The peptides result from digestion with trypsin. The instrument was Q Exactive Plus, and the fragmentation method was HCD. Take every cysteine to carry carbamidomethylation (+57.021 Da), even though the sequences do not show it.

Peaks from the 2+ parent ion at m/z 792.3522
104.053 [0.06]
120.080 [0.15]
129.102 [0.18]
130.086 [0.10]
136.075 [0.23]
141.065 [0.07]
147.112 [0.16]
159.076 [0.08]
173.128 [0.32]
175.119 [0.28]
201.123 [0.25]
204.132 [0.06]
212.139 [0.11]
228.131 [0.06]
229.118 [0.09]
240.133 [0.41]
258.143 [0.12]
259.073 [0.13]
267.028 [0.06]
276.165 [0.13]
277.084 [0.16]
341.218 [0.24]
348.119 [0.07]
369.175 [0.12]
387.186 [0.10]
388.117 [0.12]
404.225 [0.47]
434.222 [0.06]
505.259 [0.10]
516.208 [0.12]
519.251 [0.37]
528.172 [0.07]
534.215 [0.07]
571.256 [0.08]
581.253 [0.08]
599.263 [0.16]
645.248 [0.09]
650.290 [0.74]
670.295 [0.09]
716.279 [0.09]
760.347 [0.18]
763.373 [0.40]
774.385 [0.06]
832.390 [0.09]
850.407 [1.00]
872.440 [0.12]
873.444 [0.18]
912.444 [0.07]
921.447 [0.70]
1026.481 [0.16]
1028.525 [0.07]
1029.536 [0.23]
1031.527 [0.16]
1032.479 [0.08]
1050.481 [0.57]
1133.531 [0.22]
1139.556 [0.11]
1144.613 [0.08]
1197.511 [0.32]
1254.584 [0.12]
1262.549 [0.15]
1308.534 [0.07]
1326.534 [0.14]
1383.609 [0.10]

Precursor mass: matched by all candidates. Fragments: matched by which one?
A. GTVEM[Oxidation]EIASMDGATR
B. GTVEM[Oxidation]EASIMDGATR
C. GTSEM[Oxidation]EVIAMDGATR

B - GTVEM[Oxidation]EASIMDGATR. Matching b and y ions: 14 for A, 16 for B and 7 for C.

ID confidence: confident
Peaks accounted for:
850.407,y8
650.290,y6
921.447,y9
1050.481,y10
404.225,y4
240.133,b3-H2O
763.373,y7
519.251,y5
1197.511,y11
173.128,int. TV-CO
175.119,y1
201.123,int. TV
277.084,int. EM[Oxidation]
599.263,y11(2+)
259.073,int. EM[Oxidation]-H2O
276.165,y2
516.208,b5-H2O
369.175,b4-H2O
258.143,b3
387.186,b4
229.118,int. VE
716.279,b7-H2O
645.248,b6-H2O
832.390,y8-H2O
1032.479,y10-H2O
159.076,b2
1308.534,b13
141.065,b2-H2O
534.215,b5
348.119,int. M[Oxidation]EA
104.053,M immonium